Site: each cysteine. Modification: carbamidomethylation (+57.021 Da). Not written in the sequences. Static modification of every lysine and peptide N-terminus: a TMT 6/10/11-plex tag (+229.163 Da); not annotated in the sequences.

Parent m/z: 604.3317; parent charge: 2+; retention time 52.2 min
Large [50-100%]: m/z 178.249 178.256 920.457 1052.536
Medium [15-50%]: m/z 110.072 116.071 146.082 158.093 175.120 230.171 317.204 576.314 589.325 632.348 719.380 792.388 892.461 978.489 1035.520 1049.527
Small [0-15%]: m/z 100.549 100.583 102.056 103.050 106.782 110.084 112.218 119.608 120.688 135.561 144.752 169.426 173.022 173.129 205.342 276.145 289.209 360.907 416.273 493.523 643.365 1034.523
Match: SVSESSGGLR (99%)
Modified residues: only the fixed ones
Share of listed intensity explained: 37%
Bond coverage: 6 of 9
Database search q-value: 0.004
Protein's organism: Desulfitobacterium hafniense
Precursor neutral mass: 1206.649 Da
Order taken from the database: S3-E4, S6-G8
Fragment assignments: 102.056 -> immonium E, 158.093 -> y(1)-NH3, 175.120 -> y(1), 230.171 -> whole tag, 289.209 -> a(1), 317.204 -> b(1), 416.273 -> b(2), 576.314 -> y(6), 632.348 -> b(4), 719.380 -> b(5), 792.388 -> y(8), 892.461 -> a(8), 920.457 -> b(8)

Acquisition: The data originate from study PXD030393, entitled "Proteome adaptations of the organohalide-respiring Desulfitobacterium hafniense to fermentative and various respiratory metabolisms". In terms of species, the sample is from Desulfitobacterium hafniense DCB-2. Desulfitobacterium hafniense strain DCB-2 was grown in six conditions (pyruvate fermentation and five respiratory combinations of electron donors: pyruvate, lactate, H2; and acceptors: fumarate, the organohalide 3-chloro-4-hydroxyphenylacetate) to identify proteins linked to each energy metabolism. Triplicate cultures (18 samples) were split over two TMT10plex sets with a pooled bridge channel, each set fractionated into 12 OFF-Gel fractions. Sample details: strain: DCB-2; material: cells; extract: OFF-Gel peptide fraction; fraction: 08. The proteins had been digested by trypsin. Fragmentation: HCD; instrument: Orbitrap Fusion Lumos.